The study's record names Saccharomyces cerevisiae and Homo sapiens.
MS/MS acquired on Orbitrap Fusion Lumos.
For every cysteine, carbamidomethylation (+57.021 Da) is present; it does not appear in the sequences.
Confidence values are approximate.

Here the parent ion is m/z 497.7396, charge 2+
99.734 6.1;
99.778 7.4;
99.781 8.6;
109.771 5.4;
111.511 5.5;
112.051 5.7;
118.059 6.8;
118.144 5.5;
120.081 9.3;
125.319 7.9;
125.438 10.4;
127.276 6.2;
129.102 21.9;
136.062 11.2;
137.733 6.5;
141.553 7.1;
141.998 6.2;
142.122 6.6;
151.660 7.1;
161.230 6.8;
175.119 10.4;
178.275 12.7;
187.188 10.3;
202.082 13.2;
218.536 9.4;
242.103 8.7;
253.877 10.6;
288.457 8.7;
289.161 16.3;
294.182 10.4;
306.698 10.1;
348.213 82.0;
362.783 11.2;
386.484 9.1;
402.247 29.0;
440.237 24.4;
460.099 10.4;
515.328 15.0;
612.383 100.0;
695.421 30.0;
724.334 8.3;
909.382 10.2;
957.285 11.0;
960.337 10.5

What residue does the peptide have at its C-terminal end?
Arginine, R.

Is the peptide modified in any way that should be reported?
Yes. Modification(s): phosphorylation on T3.

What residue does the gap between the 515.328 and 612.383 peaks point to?
The distance between the peaks is 97.055, which fits the residue mass of proline (P), 97.053.

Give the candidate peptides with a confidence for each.
SNT[Phospho]PLLGGR
Confidence: very high

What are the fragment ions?
y1+ +R (175.119), y3+ +GG (289.161), y4+ +L (402.247), y5+ +L (515.328), y6+ +P (612.383), y6++ (306.698), b2+ +SN (202.082), y7-H3PO4+ (695.421), y7-H3PO4++ (348.213)

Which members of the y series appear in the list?
y1, y3, y4, y5 and y6.

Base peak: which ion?
The ion observed at m/z 612.383 is y6+. It represents the last 6 residues (PLLGGR), charge 1+.

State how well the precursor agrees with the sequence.
Against the calculated m/z of 497.7395, the error is +0.2 ppm.

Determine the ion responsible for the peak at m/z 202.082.
The signal at m/z 202.082 corresponds to b2+, namely the first 2 residues (SN), charge 1+.